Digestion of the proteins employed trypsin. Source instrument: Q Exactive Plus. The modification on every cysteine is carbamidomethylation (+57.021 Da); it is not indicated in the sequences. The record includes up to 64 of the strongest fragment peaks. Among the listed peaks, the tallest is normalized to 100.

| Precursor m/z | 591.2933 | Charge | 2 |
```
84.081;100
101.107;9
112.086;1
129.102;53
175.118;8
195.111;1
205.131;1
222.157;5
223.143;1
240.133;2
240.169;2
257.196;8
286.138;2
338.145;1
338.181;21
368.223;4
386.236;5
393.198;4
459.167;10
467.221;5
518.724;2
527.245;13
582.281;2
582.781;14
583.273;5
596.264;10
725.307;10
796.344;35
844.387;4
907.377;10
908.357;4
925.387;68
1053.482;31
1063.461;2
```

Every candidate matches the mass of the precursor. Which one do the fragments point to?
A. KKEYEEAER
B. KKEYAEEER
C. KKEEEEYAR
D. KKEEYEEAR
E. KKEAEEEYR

Option E: KKEAEEEYR.

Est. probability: 99%
Fragment annotation:
84.081: immonium K-NH3
925.387: y7
796.344: y6
1053.482: y8
338.181: y2
582.781: precursor-NH3²⁺
527.245: y8²⁺
596.264: y4
725.307: y5
907.377: y7-H2O
101.107: a1
175.118: y1
257.196: b2
467.221: y3
386.236: b3
908.357: y7-NH3
240.169: b2-NH3
582.281: precursor-H2O²⁺
112.086: immonium R-NH3